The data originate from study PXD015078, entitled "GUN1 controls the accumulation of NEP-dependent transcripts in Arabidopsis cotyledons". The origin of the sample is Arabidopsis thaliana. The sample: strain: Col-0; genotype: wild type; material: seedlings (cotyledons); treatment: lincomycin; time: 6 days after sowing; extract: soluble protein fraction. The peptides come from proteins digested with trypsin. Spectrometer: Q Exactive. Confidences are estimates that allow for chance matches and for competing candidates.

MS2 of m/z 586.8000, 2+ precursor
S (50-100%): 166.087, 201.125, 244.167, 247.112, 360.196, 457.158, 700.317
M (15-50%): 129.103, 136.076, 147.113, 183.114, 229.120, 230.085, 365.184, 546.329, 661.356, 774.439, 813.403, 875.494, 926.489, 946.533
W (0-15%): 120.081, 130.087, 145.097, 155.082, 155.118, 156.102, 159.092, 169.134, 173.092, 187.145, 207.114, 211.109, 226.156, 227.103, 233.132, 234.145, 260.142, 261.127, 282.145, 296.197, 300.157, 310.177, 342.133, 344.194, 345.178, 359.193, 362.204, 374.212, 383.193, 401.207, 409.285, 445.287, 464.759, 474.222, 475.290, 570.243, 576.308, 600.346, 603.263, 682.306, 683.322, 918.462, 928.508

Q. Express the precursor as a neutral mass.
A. Evaluating 2 × (m/z − 1.00728) gives 1171.585 Da.

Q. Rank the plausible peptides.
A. VM(+15.99)LLPEDDPK
Match confidence: high, 99%

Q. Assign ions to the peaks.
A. y1-H2O at 129.10, y1-NH3 at 130.09, y1 at 147.11, b2-CH4SO at 183.11, y2-H2O at 226.16, y2 at 244.17, b2 at 247.11, b3-CH4SO at 296.20, PED internal at 342.13, y3 at 359.19, b3 at 360.20, M(+15.99)LL internal at 374.21, b4-CH4SO at 409.29, PEDD internal at 457.16, y4 at 474.22, y5 at 603.26, y6-H2O at 682.31, y6 at 700.32, y7 at 813.40, y8 at 926.49

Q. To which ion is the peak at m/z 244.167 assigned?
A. m/z 244.167 is y2: the last 2 residues (PK), charge 1+.

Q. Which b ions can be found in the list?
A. b2 and b3.

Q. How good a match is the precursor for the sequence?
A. Theoretical m/z 586.7970; mass error +5.1 ppm.